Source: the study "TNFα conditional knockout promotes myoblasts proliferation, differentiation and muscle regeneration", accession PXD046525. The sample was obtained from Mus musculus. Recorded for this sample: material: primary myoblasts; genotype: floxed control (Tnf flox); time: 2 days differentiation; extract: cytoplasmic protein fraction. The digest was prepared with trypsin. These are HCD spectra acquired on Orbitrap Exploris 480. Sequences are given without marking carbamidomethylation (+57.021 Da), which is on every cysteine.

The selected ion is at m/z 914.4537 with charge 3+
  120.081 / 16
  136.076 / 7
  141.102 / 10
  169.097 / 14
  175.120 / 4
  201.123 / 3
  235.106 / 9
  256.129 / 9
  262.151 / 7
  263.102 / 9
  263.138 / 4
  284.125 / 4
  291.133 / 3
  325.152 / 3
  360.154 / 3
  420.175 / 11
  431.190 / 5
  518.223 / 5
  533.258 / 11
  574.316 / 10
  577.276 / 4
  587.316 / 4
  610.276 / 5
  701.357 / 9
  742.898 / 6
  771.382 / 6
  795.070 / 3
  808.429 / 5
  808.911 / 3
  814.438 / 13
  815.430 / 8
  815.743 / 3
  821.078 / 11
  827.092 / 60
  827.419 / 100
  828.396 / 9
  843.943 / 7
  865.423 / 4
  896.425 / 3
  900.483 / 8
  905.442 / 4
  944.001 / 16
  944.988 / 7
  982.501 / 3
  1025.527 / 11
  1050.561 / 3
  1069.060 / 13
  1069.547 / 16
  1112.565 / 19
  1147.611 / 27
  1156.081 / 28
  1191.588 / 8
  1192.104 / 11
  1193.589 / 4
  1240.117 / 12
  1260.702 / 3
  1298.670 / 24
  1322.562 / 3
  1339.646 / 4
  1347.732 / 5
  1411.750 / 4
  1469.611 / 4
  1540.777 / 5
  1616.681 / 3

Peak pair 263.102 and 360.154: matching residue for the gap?
The separation is 97.052, consistent with proline (P) at residue mass 97.053.

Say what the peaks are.
175.120 y1 +R, 262.151 y2 +S, 587.316 y5 +PVE, 701.357 y6 +N, 814.438 y7 +I, 1050.561 y9 +HV, 1147.611 y10 +P, 574.316 y10++, 1260.702 y11 +L, 1347.732 y12 +S, 742.898 y13++ +H, 808.429 y14++ +M, 843.943 y15++ +A, 900.483 y16++ +L, 944.001 y17++ +S, 1025.527 y18++ +Y, 1069.060 y19++ +S, 1112.565 y20++ +S, 1156.081 y21++ +S, 1191.588 y22++ +A, 1240.117 y23++ +P, 865.423 y24+++ +D, 263.102 b2 +FD, 360.154 b3 +P, 431.190 b4 +A, 518.223 b5 +S, 235.106 a2, 141.102 internal PA-CO, 169.097 internal PA, 201.123 internal SL, 256.129 internal PAS, 284.125 internal DPA, 120.081 F immonium, 136.076 Y immonium

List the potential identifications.
FDPASSSYSLAMHSLPHVINPVESR
Assignment confidence: confident